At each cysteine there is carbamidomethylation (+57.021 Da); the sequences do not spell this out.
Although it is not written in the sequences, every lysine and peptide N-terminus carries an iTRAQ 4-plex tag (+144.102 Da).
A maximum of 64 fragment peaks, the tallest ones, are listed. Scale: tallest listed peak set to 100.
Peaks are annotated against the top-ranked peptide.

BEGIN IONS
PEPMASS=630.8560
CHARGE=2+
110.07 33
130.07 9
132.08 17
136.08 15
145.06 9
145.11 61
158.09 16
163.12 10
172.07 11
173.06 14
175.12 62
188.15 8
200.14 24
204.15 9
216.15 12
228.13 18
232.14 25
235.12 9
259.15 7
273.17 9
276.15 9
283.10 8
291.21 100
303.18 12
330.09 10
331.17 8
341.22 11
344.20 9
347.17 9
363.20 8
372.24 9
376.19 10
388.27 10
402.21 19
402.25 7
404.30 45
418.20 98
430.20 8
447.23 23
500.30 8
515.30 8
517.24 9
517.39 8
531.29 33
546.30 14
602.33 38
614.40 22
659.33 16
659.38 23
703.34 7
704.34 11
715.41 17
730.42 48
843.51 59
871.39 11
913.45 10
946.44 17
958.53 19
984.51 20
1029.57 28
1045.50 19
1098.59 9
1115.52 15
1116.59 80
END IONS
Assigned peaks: y1 +R = 175.12; y4 +GGS = 376.19; y5 +A = 447.23; y6 +V = 546.30; y7 +L = 659.38; y8 +A = 730.42; y9 +I = 843.51; y10 +D = 958.53; y11 +A = 1029.57; b1 +S = 232.14; b2 +A = 303.18; b3 +D = 418.20; b4 +I = 531.29; b5 +A = 602.33; b6 +L = 715.41; y1-NH3 = 158.09; y5-NH3 = 430.20; a1 = 204.15; GS internal = 145.06; VAG internal = 228.13; LVAG internal = 341.22; cleaved tag = 145.11
Proposed peptides: {"SADIALVAGGSR": "99%"}
Mods: only the fixed ones; Formula: C50[13C]3H93N16[15N]O18; Error: +1.5 ppm; Share of listed intensity explained: 48%; Species: Mus musculus; Order not fixed by the main ion series: G9-S11

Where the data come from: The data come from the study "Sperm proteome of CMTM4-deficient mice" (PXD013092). Biological source: Mus musculus. Sample conditions: material: sperm; itraq mix: Cmtm4 knockout and wild type. The protein sample was treated with trypsin for digestion. Instrument = Q Exactive.